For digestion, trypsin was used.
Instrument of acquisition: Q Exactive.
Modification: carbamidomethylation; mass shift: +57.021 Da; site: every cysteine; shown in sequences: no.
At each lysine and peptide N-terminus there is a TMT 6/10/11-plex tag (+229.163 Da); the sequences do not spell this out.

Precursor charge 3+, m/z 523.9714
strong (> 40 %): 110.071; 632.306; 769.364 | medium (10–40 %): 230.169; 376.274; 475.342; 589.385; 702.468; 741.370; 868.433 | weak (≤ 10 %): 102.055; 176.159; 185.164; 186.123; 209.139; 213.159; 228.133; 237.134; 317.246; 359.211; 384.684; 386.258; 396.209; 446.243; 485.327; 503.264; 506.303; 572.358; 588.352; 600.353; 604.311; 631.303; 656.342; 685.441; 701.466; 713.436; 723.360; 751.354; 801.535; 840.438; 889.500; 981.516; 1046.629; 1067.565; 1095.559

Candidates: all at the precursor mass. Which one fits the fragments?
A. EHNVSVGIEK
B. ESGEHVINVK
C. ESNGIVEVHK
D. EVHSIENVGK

Result: B, ESGEHVINVK. Count the b and y ions that match: 2 for A, 13 for B, 3 for C and 2 for D.

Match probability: 0.99
Interpreted peaks:
102.055 → immonium E
110.071 → immonium H
185.164 → internal VI-28
209.139 → internal HV-28
213.159 → internal VI
228.133 → internal IN
230.169 → cleaved tag
237.134 → internal HV
359.211 → b1
376.274 → y1
446.243 → b2
475.342 → y2
503.264 → b3
572.358 → y3-17
589.385 → y3
604.311 → a4
632.306 → b4
685.441 → y4-17
702.468 → y4
741.370 → a5
751.354 → b5-18
769.364 → b5
801.535 → y5
840.438 → a6
868.433 → b6
981.516 → b7
1067.565 → a8
1095.559 → b8